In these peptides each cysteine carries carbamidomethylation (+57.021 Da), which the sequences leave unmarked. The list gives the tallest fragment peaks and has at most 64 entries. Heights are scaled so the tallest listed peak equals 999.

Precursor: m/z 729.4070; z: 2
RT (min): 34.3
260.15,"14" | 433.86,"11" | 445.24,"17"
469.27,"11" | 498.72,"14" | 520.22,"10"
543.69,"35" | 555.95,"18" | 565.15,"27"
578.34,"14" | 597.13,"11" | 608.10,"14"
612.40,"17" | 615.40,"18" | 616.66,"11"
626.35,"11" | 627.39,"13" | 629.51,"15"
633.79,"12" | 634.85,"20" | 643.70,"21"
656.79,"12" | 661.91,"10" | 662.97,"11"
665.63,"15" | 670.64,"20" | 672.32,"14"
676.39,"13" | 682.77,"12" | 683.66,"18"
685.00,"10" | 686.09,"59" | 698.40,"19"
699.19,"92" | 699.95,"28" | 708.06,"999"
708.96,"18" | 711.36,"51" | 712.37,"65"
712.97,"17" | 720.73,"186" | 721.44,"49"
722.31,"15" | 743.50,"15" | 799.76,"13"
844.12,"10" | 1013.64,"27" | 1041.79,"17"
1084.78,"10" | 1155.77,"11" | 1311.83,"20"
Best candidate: (carb)-TVEGREKGIANLK - outside chance
Precursor neutral mass: 1456.799 Da
Peaks accounted for: 543.69 y10++; 720.73 parent-H2O++; 1013.64 b9

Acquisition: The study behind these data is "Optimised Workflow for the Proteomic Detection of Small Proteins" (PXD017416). The sample material stems from Bacillus subtilis subsp. subtilis str. 168. Sample conditions: strain: 168 trp+; material: cells; extract: Lys-C digest; method: LTQ Orbitrap Elite, CID. Fragmentation = CID. Fragment m/z values are accurate only to about 0.5.